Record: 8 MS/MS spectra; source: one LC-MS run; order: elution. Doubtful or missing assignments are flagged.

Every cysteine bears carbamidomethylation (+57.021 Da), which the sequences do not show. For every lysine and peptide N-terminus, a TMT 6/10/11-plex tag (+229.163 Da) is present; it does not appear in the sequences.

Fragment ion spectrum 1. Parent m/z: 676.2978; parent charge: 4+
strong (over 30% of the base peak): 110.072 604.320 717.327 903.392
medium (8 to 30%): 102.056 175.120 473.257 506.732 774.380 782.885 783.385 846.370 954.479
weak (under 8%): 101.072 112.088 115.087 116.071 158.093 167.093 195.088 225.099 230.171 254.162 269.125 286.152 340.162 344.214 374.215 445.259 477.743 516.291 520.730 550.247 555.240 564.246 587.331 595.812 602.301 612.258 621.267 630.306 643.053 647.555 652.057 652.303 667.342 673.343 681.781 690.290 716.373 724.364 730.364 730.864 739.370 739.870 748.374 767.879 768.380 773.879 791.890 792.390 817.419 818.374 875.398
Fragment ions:
- 110.072: immonium H
- 717.327: b4
- 604.320: y11^2
- 903.392: b6
- 783.385: y15-98^2 iso1
- 175.120: y1
- 846.370: b5
- 782.885: y15-98^2
- 954.479: y9
- 102.056: immonium E
- 473.257: b2
- 167.093: GH-28 internal
- 817.419: y8
- 520.730: b7^2
- 587.331: y6
- 602.301: b3
- 344.214: b1
- 195.088: GH internal
- 230.171: tag ion
- 716.373: y7
- 254.162: PR internal
- 112.088: immonium R-17
- 739.870: y14-98^2 iso1
- 595.812: y11-17^2
- 564.246: b8^2
- 516.291: y5
- 555.240: b8-18^2
- 739.370: y14-98^2
- 158.093: y1-17
- 101.072: immonium Q
- 286.152: y2-17
- 818.374: a5
- 621.267: b9^2
- 612.258: b9-18^2
- 477.743: y9^2
- 225.099: HS internal
- 374.215: y3
- 875.398: a6
Interpretation: NEEDEGHSNSS(+79.97)PRHTEAAAAQR
Confidence in the match: 90%
Alternative assignments: n/a
Mods: phosphorylation on S11
Bond coverage: 17 of 21
Residues the ladder does not order: S10-S11, P12-R13, A20-Q21

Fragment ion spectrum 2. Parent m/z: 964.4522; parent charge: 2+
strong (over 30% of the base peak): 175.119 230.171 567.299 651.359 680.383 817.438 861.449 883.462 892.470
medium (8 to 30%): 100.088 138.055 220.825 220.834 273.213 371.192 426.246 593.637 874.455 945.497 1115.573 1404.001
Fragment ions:
- 567.299: b3
- 651.359: y6-64
- 680.383: b4
- 817.438: b5
- 175.119: y1
- 230.171: tag ion
- 426.246: y4-64
- 945.497: b6
- 1115.573: b8-98
Interpretation: SSYLHQTS(+79.97)PQPAM(+15.99)R
Confidence in the match: 75%
Alternative assignments: SSYLHQT(+79.97)SPQPAM(+15.99)R, probability 15%
The doubt is over which residue is modified.

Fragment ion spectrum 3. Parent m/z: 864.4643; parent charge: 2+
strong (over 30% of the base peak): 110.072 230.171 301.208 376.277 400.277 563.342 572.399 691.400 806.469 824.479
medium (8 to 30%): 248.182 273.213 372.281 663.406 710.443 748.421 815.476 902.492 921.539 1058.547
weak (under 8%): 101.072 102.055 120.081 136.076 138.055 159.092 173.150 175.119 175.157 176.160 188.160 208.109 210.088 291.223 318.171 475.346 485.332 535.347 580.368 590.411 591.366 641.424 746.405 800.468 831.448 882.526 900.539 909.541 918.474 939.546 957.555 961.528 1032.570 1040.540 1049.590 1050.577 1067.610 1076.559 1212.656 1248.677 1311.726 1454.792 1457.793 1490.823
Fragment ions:
- 230.171: tag ion
- 301.208: b1
- 400.277: b2
- 376.277: y1
- 572.399: y3
- 563.342: b3
- 691.400: b4
- 815.476: prec-98^2
- 273.213: a1
- 748.421: b5
- 372.281: a2
- 1058.547: b9-98
- 663.406: a4
- 902.492: b7
- 939.546: y8-98
- 101.072: immonium Q
- 535.347: a3
- 136.076: immonium Y
- 882.526: y7-98
- 641.424: y4-98
- 475.346: y2
- 1067.610: y9-98
Interpretation: AVYQGPGSS(+79.97)PVK
Confidence in the match: 90%
Alternative assignments: AVYQGPGS(+79.97)SPVK, probability 10%
The doubt is over which residue is modified.
Mods: phosphorylation on S9
Bond coverage: 9 of 11
Residues the ladder does not order: P6-G7, S8-S9

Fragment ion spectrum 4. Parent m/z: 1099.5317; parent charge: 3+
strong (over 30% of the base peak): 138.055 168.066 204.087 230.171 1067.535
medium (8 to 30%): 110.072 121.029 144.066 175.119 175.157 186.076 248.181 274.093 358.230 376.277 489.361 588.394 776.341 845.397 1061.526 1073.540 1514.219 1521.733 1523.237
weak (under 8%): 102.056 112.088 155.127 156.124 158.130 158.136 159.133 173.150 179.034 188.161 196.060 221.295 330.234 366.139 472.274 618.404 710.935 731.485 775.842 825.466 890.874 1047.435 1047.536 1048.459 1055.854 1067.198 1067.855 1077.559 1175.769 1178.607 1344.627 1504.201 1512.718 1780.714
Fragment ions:
- 230.171: tag ion
- 376.277: y1
- 358.230: b1
- 588.394: y6^2
- 489.361: y2
- 845.397: b6
- 330.234: a1
- 1175.769: y6
- 618.404: y3
- 102.056: immonium E
- 731.485: y4
- 472.274: b2
- 775.842: b12-98^2
- 112.088: immonium R-17
Interpretation: QNGSNDS(+79.97)DRYSDNDEDSKIELK
Confidence in the match: 60%
Alternative assignments: QNGSNDSDRYS(+79.97)DNDEDSKIELK, probability 25%; something else, probability 15%
The doubt is over which residue is modified.

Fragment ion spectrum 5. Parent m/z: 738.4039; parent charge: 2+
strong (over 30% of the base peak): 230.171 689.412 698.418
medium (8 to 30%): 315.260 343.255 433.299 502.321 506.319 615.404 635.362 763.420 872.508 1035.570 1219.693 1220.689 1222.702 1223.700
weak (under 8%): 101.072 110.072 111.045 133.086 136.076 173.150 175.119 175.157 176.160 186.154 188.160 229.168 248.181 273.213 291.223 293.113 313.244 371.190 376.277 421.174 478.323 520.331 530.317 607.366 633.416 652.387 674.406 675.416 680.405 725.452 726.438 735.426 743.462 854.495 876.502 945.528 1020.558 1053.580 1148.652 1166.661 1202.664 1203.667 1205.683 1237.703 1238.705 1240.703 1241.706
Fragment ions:
- 689.412: prec-98^2
- 230.171: tag ion
- 343.255: b1
- 635.362: b3
- 315.260: a1
- 763.420: b4
- 1035.570: y7-98
- 615.404: y4-98
- 433.299: y2
- 506.319: b2
- 502.321: y3-98
- 872.508: y6-98
- 376.277: y1
- 743.462: y5-98
- 607.366: a3
- 735.426: a4
- 876.502: b5
- 945.528: b6-98
- 478.323: a2
- 136.076: immonium Y
- 293.113: YE internal
- 101.072: immonium Q
- 421.174: YEQ internal
Interpretation: LYEQLS(+79.97)GK
Confidence in the match: 99%
Alternative assignments: n/a
Mods: phosphorylation on S6
Bond coverage: 7 of 7
Residues the ladder does not order: none

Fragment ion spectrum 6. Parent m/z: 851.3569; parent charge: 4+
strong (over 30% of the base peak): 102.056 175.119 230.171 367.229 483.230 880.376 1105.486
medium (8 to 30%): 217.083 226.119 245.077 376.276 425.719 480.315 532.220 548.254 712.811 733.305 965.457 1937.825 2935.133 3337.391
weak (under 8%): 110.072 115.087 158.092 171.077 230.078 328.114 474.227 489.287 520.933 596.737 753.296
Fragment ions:
- 1105.486: y9
- 483.230: b7-98^2
- 230.171: tag ion
- 367.229: b1
- 880.376: y7
- 175.119: y1
- 102.056: immonium E
- 480.315: b2
- 226.119: PQ internal
- 712.811: b11-98^2
- 425.719: b6-98^2
- 965.457: b7-98
- 733.305: y6
- 245.077: ED internal
- 217.083: ES internal
- 532.220: b7^2
- 596.737: b8^2
- 110.072: immonium H
- 230.078: ND internal
- 158.092: y1-17
Interpretation: HLGS(+79.97)EDDETNDEESSTEIPQFSSCSHR
Confidence in the match: 90%
Alternative assignments: n/a
Mods: phosphorylation on S4
Bond coverage: 8 of 26
Residues the ladder does not order: G3-D7, T9-I18, P19-Q20, S22-H26

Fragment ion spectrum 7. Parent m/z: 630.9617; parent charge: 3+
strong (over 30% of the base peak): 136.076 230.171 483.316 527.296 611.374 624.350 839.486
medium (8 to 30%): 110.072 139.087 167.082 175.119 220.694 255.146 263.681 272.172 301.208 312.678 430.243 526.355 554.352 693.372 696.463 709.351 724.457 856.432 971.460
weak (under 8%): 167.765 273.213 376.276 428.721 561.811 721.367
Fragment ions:
- 527.296: y5
- 611.374: b5-98
- 136.076: immonium Y
- 624.350: y6
- 839.486: b7-98
- 230.171: tag ion
- 483.316: b3-98
- 971.460: y9-98
- 856.432: y8-98
- 430.243: y4
- 312.678: y6^2
- 554.352: b4-98
- 255.146: y2-17
- 301.208: b1
- 272.172: y2
- 709.351: b5
- 724.457: b6-98
- 693.372: y7-98
- 175.119: y1
- 273.213: a1
- 428.721: y8-98^2
Interpretation: ALS(+79.97)AGLDYS(+79.97)PPSAPR
Confidence in the match: 99%
Alternative assignments: n/a
Mods: phosphorylation on S3 and phosphorylation on S9
Bond coverage: 7 of 14
Residues the ladder does not order: L2-G5, L6-S9, S12-A13

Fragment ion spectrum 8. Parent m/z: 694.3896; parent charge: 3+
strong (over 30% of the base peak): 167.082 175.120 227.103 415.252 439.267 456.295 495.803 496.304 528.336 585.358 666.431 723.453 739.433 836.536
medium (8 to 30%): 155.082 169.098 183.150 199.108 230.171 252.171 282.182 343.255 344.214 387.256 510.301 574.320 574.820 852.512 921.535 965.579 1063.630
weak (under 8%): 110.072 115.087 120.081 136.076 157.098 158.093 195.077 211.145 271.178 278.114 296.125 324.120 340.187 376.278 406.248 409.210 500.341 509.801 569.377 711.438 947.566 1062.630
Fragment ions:
- 585.358: b4
- 723.453: y7
- 415.252: b2
- 456.295: y4
- 739.433: b6
- 528.336: b3
- 175.120: y1
- 666.431: y6
- 836.536: y8
- 227.103: PE internal
- 439.267: y4-17
- 155.082: GP internal
- 183.150: PL-28 internal
- 230.171: tag ion
- 387.256: a2
- 169.098: PA internal
- 921.535: b8-98
- 344.214: b1
- 965.579: y9
- 852.512: b7
- 199.108: PE-28 internal
- 282.182: LPA internal
- 271.178: y2-17
- 569.377: y5
- 947.566: y9-18
- 1062.630: y10
- 158.093: y1-17
- 711.438: a6
- 500.341: a3
- 340.187: PEL internal
- 211.145: PL internal
Interpretation: NALGPGLS(+79.97)PELGPLPALR
Confidence in the match: 99%
Alternative assignments: n/a
Mods: phosphorylation on S8
Bond coverage: 14 of 17
Residues the ladder does not order: P5-G6, P15-L17

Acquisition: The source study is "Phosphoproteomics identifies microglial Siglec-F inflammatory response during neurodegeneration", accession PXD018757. Derived from Mus musculus. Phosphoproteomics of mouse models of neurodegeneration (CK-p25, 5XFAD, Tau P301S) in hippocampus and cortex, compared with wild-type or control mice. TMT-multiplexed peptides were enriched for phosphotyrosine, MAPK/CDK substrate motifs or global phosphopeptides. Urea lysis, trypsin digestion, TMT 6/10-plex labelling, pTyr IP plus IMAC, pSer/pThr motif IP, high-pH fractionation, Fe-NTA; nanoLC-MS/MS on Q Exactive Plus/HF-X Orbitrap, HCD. Sample details: method: TMT labelled, phosphopeptide enrichment, LC-MS/MS. Enzyme used for proteolysis: trypsin. Fragmentation technique: HCD.